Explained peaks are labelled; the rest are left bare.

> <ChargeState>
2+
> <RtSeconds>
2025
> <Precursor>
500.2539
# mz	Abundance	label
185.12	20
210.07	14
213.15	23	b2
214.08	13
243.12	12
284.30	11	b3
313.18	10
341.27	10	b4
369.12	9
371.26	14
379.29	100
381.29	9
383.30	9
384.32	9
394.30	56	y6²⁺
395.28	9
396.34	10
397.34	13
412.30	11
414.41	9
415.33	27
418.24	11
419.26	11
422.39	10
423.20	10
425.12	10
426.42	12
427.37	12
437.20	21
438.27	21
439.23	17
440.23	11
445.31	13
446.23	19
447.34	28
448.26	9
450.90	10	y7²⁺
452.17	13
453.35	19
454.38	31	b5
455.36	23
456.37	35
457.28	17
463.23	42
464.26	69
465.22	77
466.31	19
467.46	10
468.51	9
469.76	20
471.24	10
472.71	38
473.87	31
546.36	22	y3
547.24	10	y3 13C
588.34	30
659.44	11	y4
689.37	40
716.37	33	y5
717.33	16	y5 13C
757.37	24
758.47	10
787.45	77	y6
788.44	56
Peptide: VIAGLY[+79.9663]QR, near certain, 98%
Formula: C42H71N12O14P; Monoisotopic mass: 998.4950 Da; Precursor error: -1.8 ppm; Backbone bonds with an ion: 5 of 7; Organism: Homo sapiens

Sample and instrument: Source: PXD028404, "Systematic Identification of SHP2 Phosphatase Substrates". The sample comes from Homo sapiens. Proteins were subjected to digestion with trypsin. MS/MS on LTQ Orbitrap Velos, fragmentation by CID. The fragment scans are low resolution (about ±0.5 m/z).